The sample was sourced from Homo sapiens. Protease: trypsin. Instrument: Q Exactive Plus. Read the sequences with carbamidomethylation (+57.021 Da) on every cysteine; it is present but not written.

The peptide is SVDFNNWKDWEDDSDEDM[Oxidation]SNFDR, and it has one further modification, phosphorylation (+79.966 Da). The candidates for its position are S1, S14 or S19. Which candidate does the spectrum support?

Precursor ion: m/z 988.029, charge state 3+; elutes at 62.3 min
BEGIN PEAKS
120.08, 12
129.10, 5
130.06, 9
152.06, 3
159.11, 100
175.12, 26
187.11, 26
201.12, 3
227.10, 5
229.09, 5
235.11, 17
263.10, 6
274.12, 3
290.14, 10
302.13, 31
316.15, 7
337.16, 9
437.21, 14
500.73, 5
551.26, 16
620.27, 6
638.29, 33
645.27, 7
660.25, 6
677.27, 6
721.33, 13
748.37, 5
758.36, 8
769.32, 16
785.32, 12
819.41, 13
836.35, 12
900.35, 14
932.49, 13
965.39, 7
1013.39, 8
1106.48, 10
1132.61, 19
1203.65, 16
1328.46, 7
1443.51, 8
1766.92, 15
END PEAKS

Modification at S14 explains y6+ at 785.32 and y7+ at 900.35; modification at S19 does not. b2+ at 187.11, b3+ at 302.13 and b9+ at 1106.48: consistent with S14, not with S1. The site of modification is S14; the peptide is SVDFNNWKDWEDDS[Phospho]DEDM[Oxidation]SNFDR.

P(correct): 99%
Assigned peaks: y1+ 175.12, y2+ 290.14, y3+ 437.21, y4+ 551.26, y5+ 638.29, y6+ 785.32, y7+ 900.35, b2+ 187.11, b3+ 302.13, b9+ 1106.48, y5-H2O+ 620.27, y6-CH4SO+ 721.33, y7-CH4SO+ 836.35, y8-CH4SO+ 965.39, y11-H3PO4+ 1328.46, a2+ 159.11, int(NN) 229.09, int(DF-CO) 235.11, int(DF) 263.10, immonium F 120.08